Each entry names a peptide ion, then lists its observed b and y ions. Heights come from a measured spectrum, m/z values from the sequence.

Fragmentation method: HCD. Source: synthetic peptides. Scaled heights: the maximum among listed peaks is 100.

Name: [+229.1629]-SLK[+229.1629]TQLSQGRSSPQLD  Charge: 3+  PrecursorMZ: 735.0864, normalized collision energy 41
134.045:11% <y(1)>; 247.129:19% <y(2)>; 317.202:71% <b(1)>; 375.187:6% <y(3)>; 394.276:30% <b(3)(2+)>;
430.286:37% <b(2)>; 444.800:40% <b(4)(2+)>; 472.240:30% <y(4)>; 508.829:100% <b(5)(2+)>; 559.272:4% <y(5)>;
565.371:53% <b(6)(2+)>; 608.887:38% <b(7)(2+)>; 672.916:23% <b(8)(2+)>; 701.427:21% <b(9)(2+)>; 822.994:4% <b(11)(2+)>;
859.427:11% <y(8)>; 866.510:7% <b(12)(2+)>; 887.486:15% <y(14)(2+)>; 915.036:5% <b(13)(2+)>; 944.029:9% <y(15)(2+)>;
979.065:12% <b(14)(2+)>; 1074.517:22% <y(10)>; 1129.734:4% <b(6)>; 1187.601:14% <y(11)>; 1315.660:7% <y(12)>;
1416.708:13% <y(13)>

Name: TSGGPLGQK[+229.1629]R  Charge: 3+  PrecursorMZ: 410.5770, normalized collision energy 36
175.119:64% <y(1)>; 189.087:19% <b(2)>; 266.692:4% <y(2)(2+)>; 359.232:29% <y(4)(2+)>; 415.774:22% <y(5)(2+)>;
464.301:28% <y(6)(2+)>; 492.811:37% <y(7)(2+)>; 521.322:100% <y(8)(2+)>; 564.838:50% <y(9)(2+)>; 717.457:8% <y(4)>

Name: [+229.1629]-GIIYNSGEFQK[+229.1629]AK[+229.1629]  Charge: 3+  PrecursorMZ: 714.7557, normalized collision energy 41
287.192:74% <b(1)>; 376.276:39% <y(1)>; 400.276:100% <b(2)>; 402.789:5% <y(3)(2+)>; 447.313:39% <y(2)>;
466.818:5% <y(4)(2+)>; 513.360:68% <b(3)>; 540.352:11% <y(5)(2+)>; 604.874:2% <y(6)(2+)>; 633.385:6% <y(7)(2+)>;
676.423:27% <b(4)>; 676.901:5% <y(8)(2+)>; 733.922:5% <y(9)(2+)>; 790.466:17% <b(5)>; 804.571:10% <y(3)>;
815.454:5% <y(10)(2+)>; 848.477:3% <b(11)(2+)>; 871.996:3% <y(11)(2+)>; 877.498:7% <b(6)>; 883.996:1% <b(12)(2+)>;
932.629:4% <y(4)>; 934.520:6% <b(7)>; 1063.562:12% <b(8)>; 1079.698:4% <y(5)>; 1208.740:1% <y(6)>;
1210.631:4% <b(9)>; 1265.762:2% <y(7)>; 1338.689:4% <b(10)>; 1352.794:3% <y(8)>; 1466.837:3% <y(9)>

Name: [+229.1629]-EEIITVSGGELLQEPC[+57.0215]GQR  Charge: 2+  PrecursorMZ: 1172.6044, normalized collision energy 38
175.119:14% <y(1)>; 359.213:33% <b(1)>; 360.199:8% <y(3)>; 488.255:100% <b(2)>; 601.339:75% <b(3)>;
617.282:62% <y(5)>; 714.424:43% <b(4)>; 746.325:6% <y(6)>; 815.471:30% <b(5)>; 874.384:6% <y(7)>;
914.540:10% <b(6)>; 987.468:3% <y(8)>; 1001.572:5% <b(7)>; 1100.552:6% <y(9)>; 1115.615:2% <b(9)>;
1244.657:8% <b(10)>; 1286.616:3% <y(11)>; 1343.637:6% <y(12)>; 1430.669:11% <y(13)>; 1529.738:4% <y(14)>;
1630.785:5% <y(15)>; 1743.869:2% <y(16)>

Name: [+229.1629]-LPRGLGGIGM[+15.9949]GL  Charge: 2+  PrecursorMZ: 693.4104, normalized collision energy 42
132.102:31% <y(1)>; 189.123:66% <y(2)>; 336.159:6% <y(3)>; 343.254:100% <b(1)>; 393.180:1% <y(4)>;
412.271:5% <b(6)(2+)>; 440.307:5% <b(2)>; 440.782:28% <b(7)(2+)>; 497.324:16% <b(8)(2+)>; 522.287:3% <y(11)(2+)>;
525.835:69% <b(9)(2+)>; 599.352:6% <b(10)(2+)>; 627.863:2% <b(11)(2+)>; 766.514:2% <b(5)>; 823.535:4% <b(6)>;
880.557:17% <b(7)>; 993.641:6% <b(8)>; 1043.567:3% <y(11)>; 1050.662:22% <b(9)>

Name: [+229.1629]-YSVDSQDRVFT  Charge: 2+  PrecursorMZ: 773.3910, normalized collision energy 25
393.234:33% <b(1)>; 480.266:11% <b(2)>; 522.303:56% <y(4)>; 590.793:33% <b(8)(2+)>; 640.328:11% <b(9)(2+)>;
694.361:100% <b(4)>; 713.862:44% <b(10)(2+)>; 765.389:22% <y(6)>; 852.421:89% <y(7)>; 1024.479:33% <b(7)>;
1153.548:11% <y(10)>

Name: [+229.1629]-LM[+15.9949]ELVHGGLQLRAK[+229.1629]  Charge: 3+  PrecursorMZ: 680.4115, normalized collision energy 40
343.254:64% <b(1)>; 358.753:7% <y(4)(2+)>; 376.276:60% <y(1)>; 422.782:6% <y(5)(2+)>; 447.313:44% <y(2)>;
484.775:7% <b(6)(2+)>; 490.290:7% <b(2)>; 507.835:4% <y(7)(2+)>; 513.286:5% <b(7)(2+)>; 536.345:25% <y(8)(2+)>;
541.797:9% <b(8)(2+)>; 603.414:5% <y(3)>; 604.875:97% <y(9)(2+)>; 619.332:19% <b(3)>; 654.409:38% <y(10)(2+)>;
662.368:5% <b(10)(2+)>; 710.951:36% <y(11)(2+)>; 716.498:9% <y(4)>; 732.416:17% <b(4)>; 775.472:32% <y(12)(2+)>;
831.485:27% <b(5)>; 832.479:16% <b(13)(2+)>; 844.557:7% <y(5)>; 848.990:4% <y(13)(2+)>; 968.544:8% <b(6)>;
1014.662:18% <y(7)>; 1071.684:100% <y(8)>; 1208.743:91% <y(9)>; 1307.811:28% <y(10)>; 1663.952:15% <b(13)>

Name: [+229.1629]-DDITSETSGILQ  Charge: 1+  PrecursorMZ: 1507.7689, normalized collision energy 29
260.160:3% <y(2)>; 345.197:13% <b(1)>; 460.224:34% <b(2)>; 517.298:1% <y(5)>; 573.308:24% <b(3)>;
618.346:2% <y(6)>; 674.356:24% <b(4)>; 761.388:16% <b(5)>; 890.430:47% <b(6)>; 991.478:36% <b(7)>;
1078.510:26% <b(8)>; 1135.532:55% <b(9)>; 1248.616:100% <b(10)>; 1361.700:74% <b(11)>

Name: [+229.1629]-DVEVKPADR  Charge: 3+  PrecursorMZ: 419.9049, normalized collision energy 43
175.119:88% <y(1)>; 229.622:8% <y(4)(2+)>; 290.146:9% <y(2)>; 345.197:92% <b(1)>; 361.183:30% <y(3)>;
444.266:58% <b(2)>; 458.236:100% <y(4)>; 573.308:88% <b(3)>; 586.331:4% <y(5)>; 672.377:4% <b(4)>;
685.399:2% <y(6)>

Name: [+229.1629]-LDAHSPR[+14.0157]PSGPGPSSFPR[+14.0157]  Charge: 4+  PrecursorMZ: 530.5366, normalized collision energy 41
189.135:22% <y(1)>; 217.132:2% <y(3)(2+)>; 286.187:28% <y(2)>; 333.692:16% <b(4)(2+)>; 340.864:1% <b(7)(3+)>;
343.254:11% <b(1)>; 352.690:10% <y(6)(2+)>; 377.208:12% <b(5)(2+)>; 421.233:4% <b(10)(3+)>; 425.735:1% <b(6)(2+)>;
429.727:1% <y(8)(2+)>; 433.256:12% <y(3)>; 458.281:100% <b(2)>; 472.591:4% <b(12)(3+)>; 510.793:7% <b(7)(2+)>;
520.288:43% <y(4)>; 529.318:61% <b(3)>; 550.280:2% <y(11)(2+)>; 559.319:1% <b(8)(2+)>; 602.835:7% <b(9)(2+)>;
607.320:69% <y(5)>; 631.346:59% <b(10)(2+)>; 666.377:10% <b(4)>; 679.873:7% <b(11)(2+)>; 683.865:25% <y(13)(2+)>;
704.373:19% <y(6)>; 708.383:51% <b(12)(2+)>; 727.381:19% <y(14)(2+)>; 753.409:8% <b(5)>; 761.394:22% <y(7)>;
800.426:1% <b(14)(2+)>; 858.447:2% <y(8)>; 915.468:1% <y(9)>; 1002.500:1% <y(10)>; 1099.553:6% <y(11)>

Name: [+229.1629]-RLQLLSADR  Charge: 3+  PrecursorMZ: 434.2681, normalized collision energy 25
175.119:42% <y(1)>; 193.639:2% <b(1)(2+)>; 224.611:1% <y(4)(2+)>; 250.181:1% <b(2)(2+)>; 281.153:2% <y(5)(2+)>;
290.146:1% <y(2)>; 314.211:4% <b(3)(2+)>; 361.183:3% <y(3)>; 370.753:3% <b(4)(2+)>; 427.295:6% <b(5)(2+)>;
448.215:22% <y(4)>; 470.811:7% <b(6)(2+)>; 499.355:4% <b(2)>; 506.329:10% <b(7)(2+)>; 561.299:13% <y(5)>;
563.843:100% <b(8)(2+)>; 674.383:5% <y(6)>; 802.442:1% <y(7)>; 915.526:1% <y(8)>

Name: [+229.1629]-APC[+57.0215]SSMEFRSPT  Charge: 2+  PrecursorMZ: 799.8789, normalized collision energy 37
217.118:26% <y(2)>; 301.207:100% <b(1)>; 304.150:5% <y(3)>; 460.251:5% <y(4)>; 558.291:6% <b(3)>;
607.320:27% <y(5)>; 645.323:6% <b(4)>; 648.307:22% <b(9)(2+)>; 649.779:6% <y(11)(2+)>; 691.823:6% <b(10)(2+)>;
732.355:12% <b(5)>; 740.350:3% <b(11)(2+)>; 863.395:9% <b(6)>; 867.403:4% <y(7)>; 954.435:5% <y(8)>;
992.438:23% <b(7)>; 1041.467:5% <y(9)>; 1139.506:4% <b(8)>; 1201.498:5% <y(10)>; 1298.550:31% <y(11)>

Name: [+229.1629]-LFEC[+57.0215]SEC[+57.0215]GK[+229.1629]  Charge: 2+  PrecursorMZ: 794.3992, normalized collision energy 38
343.254:100% <b(1)>; 376.276:28% <y(1)>; 433.297:36% <y(2)>; 485.220:1% <y(6)(2+)>; 490.323:43% <b(2)>;
593.328:46% <y(3)>; 619.365:35% <b(3)>; 722.370:16% <y(4)>; 779.396:20% <b(4)>; 809.402:24% <y(5)>;
866.428:10% <b(5)>; 969.433:30% <y(6)>; 995.471:17% <b(6)>; 1098.476:16% <y(7)>; 1155.501:7% <b(7)>;
1212.523:4% <b(8)>; 1245.544:28% <y(8)>